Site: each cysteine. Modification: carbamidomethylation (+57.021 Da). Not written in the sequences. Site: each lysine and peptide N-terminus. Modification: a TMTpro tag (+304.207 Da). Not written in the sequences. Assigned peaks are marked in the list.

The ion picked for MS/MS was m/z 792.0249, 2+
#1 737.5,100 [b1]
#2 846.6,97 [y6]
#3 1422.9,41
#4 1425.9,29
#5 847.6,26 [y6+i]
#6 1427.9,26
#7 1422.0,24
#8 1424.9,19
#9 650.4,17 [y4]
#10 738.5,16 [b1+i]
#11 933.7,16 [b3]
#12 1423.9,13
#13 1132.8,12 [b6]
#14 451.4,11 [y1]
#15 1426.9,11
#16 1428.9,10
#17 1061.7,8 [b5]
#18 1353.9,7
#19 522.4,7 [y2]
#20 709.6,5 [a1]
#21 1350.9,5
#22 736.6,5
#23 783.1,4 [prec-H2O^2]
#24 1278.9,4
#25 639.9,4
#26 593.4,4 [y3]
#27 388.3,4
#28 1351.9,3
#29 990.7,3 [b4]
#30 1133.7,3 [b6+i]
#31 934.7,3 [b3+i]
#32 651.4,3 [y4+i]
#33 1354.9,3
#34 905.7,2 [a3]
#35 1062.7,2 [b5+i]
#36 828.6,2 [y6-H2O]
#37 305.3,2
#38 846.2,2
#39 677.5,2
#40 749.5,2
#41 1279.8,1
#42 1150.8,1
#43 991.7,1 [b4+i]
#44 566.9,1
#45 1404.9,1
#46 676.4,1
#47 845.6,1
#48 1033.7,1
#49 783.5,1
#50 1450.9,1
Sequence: KPVGAAK
Reliability: confident
Modified residues: only the fixed ones | Elemental formula: C54[13C]21H130N12[15N]6O17 | Monoisotopic mass: 1582.0388 Da | Mass error: -2.2 ppm | Explained intensity: 60% | From protein: Histone H1.2 (H1-2, P16403) | Position in protein: 130-136 | Taxon: Homo sapiens | Order not shown by the fragments: P2-V3

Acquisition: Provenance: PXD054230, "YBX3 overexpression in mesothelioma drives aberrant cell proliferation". Derived from Homo sapiens. enzyme=trypsin. The spectra come from Orbitrap Fusion Lumos, and fragmentation was by CID. Fragment masses are of low resolution, good to about 0.5 m/z.